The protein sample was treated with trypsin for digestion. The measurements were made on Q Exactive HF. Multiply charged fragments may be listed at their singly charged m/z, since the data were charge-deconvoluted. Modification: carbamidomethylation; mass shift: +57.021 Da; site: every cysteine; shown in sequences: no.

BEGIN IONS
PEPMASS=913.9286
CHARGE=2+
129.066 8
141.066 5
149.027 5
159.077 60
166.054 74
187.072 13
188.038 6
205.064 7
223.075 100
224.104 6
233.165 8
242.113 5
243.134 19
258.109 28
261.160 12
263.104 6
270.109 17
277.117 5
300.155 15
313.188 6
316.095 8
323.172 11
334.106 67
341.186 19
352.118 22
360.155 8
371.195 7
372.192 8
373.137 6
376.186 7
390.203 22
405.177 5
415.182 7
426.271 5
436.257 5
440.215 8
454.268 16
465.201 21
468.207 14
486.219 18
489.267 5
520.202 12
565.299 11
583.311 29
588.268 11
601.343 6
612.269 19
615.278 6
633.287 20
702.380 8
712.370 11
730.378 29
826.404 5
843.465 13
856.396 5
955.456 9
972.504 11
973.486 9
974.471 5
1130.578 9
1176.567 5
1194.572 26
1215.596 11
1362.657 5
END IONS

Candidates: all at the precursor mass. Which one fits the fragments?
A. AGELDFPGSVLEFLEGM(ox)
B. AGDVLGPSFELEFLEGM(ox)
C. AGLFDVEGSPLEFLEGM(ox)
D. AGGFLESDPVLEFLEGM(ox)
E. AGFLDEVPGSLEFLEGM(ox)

A, AGELDFPGSVLEFLEGM(ox). Matched fragment ions of the b and y series: 13 for A, 8 for B, 8 for C, 8 for D and 10 for E.

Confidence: high, 99%
Assigned peaks: 166.054: y1 | 223.075: y2 | 352.118: y3 | 465.201: y4 | 612.269: y5 | 1194.572: y11 | 129.066: b2 | 258.109: b3 | 371.195: b4 | 486.219: b5 | 633.287: b6 | 1215.596: b12 | 1362.657: b13 | 159.077: y2-64 | 205.064: y2-18 | 334.106: y3-18 | 1130.578: y11-64 | 1176.567: y11-18 | 468.207: b5-18 | 615.278: b6-18 | 955.456: b10-18 | 187.072: internal-GE | 224.104: internal-PGS-18 | 233.165: internal-FL-28 | 242.113: internal-PGS | 243.134: internal-EL | 261.160: internal-FL | 263.104: internal-DF | 277.117: internal-EF | 300.155: internal-GEL | 360.155: internal-DFP | 372.192: internal-LEF-18 | 376.186: internal-LDF | 390.203: internal-LEF | 415.182: internal-GELD | 454.268: internal-PGSVL | 583.311: internal-PGSVLE